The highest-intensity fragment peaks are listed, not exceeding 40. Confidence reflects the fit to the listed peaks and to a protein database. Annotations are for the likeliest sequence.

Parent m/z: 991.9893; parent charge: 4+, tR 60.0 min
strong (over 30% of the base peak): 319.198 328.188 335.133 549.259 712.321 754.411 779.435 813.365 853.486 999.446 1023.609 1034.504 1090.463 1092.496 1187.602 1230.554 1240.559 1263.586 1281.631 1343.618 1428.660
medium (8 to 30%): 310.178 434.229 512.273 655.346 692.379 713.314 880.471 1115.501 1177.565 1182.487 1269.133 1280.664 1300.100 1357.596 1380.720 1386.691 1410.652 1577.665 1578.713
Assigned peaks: 655.346: y5 | 754.411: y6 +V | 853.486: y7 +V | 1380.720: y12 | 1187.602: y20^2 | 1269.133: y21^2 +Y | 328.188: b3 +VEV | 692.379: b6 +LNH | 1281.631: b12 | 1428.660: b13 +F | 310.178: b3-H2O | 1177.565: b11-NH3 | 1263.586: b12-H2O | 1410.652: b13-H2O
ID: VEVLNHNGETTSFYNEVEKHKENNEGIVVFTYPK (0.90)
PTMs: none; Formula: C177H266N46O58; Theoretical neutral mass: 3963.9279 Da; Precursor error: +0.0 ppm; Bond coverage: 9 of 33; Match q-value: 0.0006; Protein's organism: Plasmodium falciparum; Measured neutral mass: 3963.928 Da

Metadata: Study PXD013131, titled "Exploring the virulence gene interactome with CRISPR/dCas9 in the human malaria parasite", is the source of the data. This sample is of Plasmodium falciparum 3D7 origin. Conditions of this sample: strain: 3D7. The protease used was trypsin. How were the spectra acquired? On Q Exactive HF-X, using HCD.